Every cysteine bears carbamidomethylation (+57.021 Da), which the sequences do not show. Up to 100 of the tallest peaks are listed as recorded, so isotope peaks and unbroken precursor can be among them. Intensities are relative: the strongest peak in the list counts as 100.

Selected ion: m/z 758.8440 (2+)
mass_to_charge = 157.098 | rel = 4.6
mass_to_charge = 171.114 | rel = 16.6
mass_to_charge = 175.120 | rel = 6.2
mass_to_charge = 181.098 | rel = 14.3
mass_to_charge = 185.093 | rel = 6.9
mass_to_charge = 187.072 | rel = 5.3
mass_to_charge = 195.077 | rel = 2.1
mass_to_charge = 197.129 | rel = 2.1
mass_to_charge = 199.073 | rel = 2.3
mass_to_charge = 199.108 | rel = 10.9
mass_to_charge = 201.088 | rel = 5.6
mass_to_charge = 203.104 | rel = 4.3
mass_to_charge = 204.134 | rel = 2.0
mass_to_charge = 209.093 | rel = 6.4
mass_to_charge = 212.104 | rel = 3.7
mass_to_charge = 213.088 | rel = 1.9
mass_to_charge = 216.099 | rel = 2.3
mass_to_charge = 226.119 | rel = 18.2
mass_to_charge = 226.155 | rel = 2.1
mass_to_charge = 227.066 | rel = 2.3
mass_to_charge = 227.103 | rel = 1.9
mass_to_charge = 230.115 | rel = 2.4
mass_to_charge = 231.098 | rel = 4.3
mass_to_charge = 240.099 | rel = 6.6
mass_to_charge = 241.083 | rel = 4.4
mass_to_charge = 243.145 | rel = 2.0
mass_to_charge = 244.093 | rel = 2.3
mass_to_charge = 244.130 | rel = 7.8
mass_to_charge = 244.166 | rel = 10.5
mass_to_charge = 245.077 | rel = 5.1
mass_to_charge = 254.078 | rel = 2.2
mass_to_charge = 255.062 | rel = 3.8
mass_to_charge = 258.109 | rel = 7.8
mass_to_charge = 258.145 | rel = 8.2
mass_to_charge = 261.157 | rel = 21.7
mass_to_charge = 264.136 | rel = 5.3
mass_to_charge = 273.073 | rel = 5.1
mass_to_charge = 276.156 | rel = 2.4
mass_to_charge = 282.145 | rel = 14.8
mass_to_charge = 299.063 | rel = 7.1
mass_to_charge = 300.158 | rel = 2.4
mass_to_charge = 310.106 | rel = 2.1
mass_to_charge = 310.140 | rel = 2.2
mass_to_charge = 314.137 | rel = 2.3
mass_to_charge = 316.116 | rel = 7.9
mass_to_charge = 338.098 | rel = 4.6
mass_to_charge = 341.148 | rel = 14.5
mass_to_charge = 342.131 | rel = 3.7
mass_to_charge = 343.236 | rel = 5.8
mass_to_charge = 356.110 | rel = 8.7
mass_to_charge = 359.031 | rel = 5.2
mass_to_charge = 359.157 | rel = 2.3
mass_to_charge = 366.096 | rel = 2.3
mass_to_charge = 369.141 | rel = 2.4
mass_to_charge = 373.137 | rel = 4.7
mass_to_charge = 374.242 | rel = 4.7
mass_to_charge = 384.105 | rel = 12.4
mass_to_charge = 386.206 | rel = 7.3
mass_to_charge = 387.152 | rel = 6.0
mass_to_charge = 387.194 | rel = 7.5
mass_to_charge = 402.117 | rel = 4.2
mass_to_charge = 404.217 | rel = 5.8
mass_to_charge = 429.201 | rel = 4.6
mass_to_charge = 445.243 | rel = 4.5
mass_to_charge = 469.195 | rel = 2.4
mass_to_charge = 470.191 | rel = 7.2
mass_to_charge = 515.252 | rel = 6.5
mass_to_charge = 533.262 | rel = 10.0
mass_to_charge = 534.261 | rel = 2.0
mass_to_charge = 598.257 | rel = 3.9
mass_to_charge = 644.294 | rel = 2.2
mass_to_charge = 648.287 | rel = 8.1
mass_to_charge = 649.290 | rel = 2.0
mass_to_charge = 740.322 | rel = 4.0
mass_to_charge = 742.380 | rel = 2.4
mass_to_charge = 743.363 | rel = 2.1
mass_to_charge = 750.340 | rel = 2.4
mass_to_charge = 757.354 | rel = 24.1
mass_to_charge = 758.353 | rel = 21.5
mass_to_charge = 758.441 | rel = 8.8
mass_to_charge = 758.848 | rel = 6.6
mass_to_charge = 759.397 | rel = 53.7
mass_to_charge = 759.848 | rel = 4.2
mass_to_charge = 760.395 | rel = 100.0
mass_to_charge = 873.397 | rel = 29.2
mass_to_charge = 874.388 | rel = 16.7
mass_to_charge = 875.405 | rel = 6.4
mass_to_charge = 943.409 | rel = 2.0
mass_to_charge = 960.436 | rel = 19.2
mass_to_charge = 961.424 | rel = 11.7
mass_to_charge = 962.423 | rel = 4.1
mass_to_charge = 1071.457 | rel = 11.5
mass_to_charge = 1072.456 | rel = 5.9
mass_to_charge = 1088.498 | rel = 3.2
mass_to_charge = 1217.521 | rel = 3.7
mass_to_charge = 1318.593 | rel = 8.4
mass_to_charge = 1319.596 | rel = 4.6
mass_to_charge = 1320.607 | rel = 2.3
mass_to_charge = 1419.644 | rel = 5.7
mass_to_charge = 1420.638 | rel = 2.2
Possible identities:
#1 PTTQ[Deamidated]QSPQDEQEK: near certain
Molecular formula: C61H97N17O28
Bond coverage: 10 of 12
Source protein: Vacuolar protein sorting-associated protein 35 (VPS35, Q96QK1)
Neutral mass: 1515.673 Da
Residues whose order the peaks leave open: P7-Q8, E12-K13
Fragment assignments:
ion	m/z
a2	171.114
b2-18	181.098
b2	199.108
y2-18	258.145
y2	276.156
b3-18	282.145
b3	300.158
int PQD	341.148
int TQ[Deamidated]Q	359.157
int EQE-18	369.141
int QDE	373.137
y3-18	386.206
int EQE	387.152
y3-17	387.194
y3	404.217
b4	429.201
int PQDE	470.191
y4-18	515.252
y4	533.262
y4 isotope	534.261
b6	644.294
y5	648.287
y5 isotope	649.290
precursor-17^2	750.340
precursor^2	758.848
y7	873.397
y8-17	943.409
y8	960.436
y9-17	1071.457
y9-17 isotope	1072.456
y9	1088.498
y10	1217.521
y11	1318.593
y11 isotope	1319.596
y11 2nd isotope	1320.607
y12	1419.644
y12 isotope	1420.638

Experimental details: Species sampled: Homo sapiens. Sample conditions: strain: HEK-293; material: cells; method: Q Exactive shotgun LC-MS/MS. Digestion was done with trypsin. Note that fragmentation was by HCD.